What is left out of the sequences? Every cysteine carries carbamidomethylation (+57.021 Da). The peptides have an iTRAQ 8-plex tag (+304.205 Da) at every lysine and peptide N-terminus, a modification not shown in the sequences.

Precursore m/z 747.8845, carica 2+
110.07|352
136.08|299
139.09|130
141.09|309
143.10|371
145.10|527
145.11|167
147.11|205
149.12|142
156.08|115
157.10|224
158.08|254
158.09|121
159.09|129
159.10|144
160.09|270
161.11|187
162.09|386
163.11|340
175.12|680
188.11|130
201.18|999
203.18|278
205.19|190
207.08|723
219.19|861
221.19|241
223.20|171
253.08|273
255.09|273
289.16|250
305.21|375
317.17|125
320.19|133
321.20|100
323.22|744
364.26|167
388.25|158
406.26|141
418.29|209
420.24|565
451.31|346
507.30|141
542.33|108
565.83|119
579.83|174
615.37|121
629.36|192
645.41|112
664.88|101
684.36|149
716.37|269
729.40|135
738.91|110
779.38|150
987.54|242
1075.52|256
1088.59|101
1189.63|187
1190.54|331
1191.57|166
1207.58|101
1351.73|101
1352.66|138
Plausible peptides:
* DLMDQIGEGGR - 0.55
* DLMDQLGEGGR - 0.30
I/L variants: identical fragment masses.
Measured neutral mass: 1493.754 Da
Annotation under the best match:
  158.09 y1-NH3
  175.12 y1
  289.16 y3
  420.24 b1
  716.37 y7
  779.38 b4
  1075.52 y10

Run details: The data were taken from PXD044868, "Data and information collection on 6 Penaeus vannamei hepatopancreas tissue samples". The specimen is from Penaeus vannamei. Cleaved with trypsin. Measured on Q Exactive HF.